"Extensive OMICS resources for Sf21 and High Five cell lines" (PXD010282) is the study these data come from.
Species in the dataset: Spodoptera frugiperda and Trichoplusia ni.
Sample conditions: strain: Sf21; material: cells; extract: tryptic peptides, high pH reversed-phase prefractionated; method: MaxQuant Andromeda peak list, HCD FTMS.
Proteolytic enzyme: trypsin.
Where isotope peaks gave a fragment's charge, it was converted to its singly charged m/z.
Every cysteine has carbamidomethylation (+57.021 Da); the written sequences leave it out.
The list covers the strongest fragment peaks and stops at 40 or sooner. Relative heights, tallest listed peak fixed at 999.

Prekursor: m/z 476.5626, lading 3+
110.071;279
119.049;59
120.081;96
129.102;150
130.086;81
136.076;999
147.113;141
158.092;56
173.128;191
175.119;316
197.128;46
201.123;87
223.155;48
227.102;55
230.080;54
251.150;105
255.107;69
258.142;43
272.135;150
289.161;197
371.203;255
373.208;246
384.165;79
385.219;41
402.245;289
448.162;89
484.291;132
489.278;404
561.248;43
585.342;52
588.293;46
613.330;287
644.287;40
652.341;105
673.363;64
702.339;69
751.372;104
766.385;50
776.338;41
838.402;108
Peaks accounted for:
175.119 y1
289.161 y2
402.245 y3
489.278 y4
652.341 y5
766.385 y6
448.162 b3
561.248 b4
776.338 b6
158.092 y1-NH3
272.135 y2-NH3
385.219 y3-NH3
384.165 b3-CH4SO
644.287 b5-H2O
173.128 internal SI-CO
201.123 internal SI
223.155 internal HL-CO
251.150 internal HL
110.071 imm H
136.076 imm Y
Candidates, best first: {"YM[Oxidation]HLTNYSINR": 0.99}
Modified residues: oxidation on M2; Molecular formula: C62H94N18O19S; Calculated mass: 1426.6663 Da; Backbone bonds with an ion: 8 of 10; Neutral mass: 1426.666 Da; Residues the ladder does not order: Y1-H3